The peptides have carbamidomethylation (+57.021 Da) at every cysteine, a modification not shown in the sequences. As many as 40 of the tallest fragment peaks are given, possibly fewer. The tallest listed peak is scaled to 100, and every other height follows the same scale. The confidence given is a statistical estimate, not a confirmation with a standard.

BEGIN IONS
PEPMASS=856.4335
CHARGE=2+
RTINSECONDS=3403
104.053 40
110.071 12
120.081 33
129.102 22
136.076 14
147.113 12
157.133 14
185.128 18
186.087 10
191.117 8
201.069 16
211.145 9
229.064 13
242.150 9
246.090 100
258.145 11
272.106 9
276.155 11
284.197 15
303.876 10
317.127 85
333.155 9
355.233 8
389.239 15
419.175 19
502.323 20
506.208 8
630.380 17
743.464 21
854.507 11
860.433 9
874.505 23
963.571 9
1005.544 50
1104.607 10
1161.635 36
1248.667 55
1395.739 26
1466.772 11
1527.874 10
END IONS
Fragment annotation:
y1 147.113
y2 276.155
y3 389.239
y4 502.323
y5 630.380
y6 743.464
y7 874.505
y8 1005.544
y9 1104.607
y10 1161.635
y11 1248.667
y12 1395.739
y13 1466.772
b2 246.090
b3 317.127
y1-H2O 129.102
y2-H2O 258.145
b2-NH3 229.064
internal NA 186.087
internal LQ 242.150
internal NAF 333.155
internal LQL 355.233
internal GVMM 419.175
imm(M) 104.053
imm(F) 120.081
Suggested sequence: MNAFSGVMMLQLLEK - 99%
Mods: none
Molecular formula: C75H126N18O21S3
Theoretical neutral mass: 1710.8507 Da
Error: +1.0 ppm
Share of listed intensity explained: 80%
Bond coverage: 13 of 14
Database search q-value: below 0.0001
Protein: Ethylmalonyl-CoA decarboxylase (ECHDC1, Q9NTX5)
Observed mass: 1710.852 Da
Residues whose order the peaks leave open: M1-N2

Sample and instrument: The sample originates from Homo sapiens. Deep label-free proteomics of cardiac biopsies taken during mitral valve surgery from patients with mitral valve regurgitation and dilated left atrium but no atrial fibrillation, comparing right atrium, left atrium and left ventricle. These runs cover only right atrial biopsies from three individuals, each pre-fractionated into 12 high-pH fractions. Experimental condition: material: right atrium biopsy; clinical group: mitral valve regurgitation; fraction: 6. Digest: trypsin. Instrument = Q Exactive; fragmentation = HCD.